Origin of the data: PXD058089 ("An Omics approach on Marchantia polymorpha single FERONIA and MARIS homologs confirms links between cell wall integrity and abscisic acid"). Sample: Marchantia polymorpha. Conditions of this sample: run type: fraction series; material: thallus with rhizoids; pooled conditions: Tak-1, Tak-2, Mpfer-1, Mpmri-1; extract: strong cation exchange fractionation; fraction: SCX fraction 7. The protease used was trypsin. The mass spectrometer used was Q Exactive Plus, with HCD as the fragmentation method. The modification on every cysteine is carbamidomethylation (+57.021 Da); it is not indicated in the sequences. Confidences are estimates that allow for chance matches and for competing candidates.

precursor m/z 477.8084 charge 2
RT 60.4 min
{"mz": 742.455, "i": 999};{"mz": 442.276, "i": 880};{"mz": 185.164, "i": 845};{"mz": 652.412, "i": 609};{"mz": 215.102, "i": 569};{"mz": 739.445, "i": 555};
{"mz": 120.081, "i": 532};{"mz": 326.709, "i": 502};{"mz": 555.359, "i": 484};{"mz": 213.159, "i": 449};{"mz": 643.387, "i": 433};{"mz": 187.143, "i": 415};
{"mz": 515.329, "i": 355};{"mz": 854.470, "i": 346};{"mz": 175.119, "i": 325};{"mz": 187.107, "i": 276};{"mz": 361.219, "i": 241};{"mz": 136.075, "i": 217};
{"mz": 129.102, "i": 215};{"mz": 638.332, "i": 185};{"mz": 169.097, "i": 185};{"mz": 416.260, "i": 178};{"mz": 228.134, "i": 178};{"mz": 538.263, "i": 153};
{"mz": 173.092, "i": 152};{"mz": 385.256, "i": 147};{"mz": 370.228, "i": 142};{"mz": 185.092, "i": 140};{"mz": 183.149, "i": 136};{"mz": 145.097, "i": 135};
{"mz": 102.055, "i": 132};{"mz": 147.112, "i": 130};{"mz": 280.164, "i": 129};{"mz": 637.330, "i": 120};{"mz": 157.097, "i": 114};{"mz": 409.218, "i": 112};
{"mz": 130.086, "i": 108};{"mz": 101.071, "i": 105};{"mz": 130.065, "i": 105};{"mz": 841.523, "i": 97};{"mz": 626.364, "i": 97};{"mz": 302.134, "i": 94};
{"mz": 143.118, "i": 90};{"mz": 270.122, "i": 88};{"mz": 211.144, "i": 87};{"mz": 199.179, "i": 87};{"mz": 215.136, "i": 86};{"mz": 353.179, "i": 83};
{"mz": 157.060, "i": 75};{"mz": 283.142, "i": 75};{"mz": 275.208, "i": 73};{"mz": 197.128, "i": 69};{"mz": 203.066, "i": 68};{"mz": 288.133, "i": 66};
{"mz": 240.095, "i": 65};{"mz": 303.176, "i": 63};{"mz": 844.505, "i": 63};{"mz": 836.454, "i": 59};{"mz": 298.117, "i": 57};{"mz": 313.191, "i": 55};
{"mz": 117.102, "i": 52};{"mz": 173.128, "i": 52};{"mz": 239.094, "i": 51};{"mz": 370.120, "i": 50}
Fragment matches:
y1 175.119
y2 303.176
y3 416.260
y4 515.329
y5 643.387
y6 742.455
y7 841.523
b2 213.159
y5-NH3 626.364
a2 185.164
imm. Q 101.071
Top candidate: LVVQVLQR, probability 0.99
Molecular formula: C43H79N13O11
Monoisotopic mass: 953.6022 Da
Share of listed intensity explained: 29%
Protein's organism: Marchantia polymorpha
Neutral mass: 953.602 Da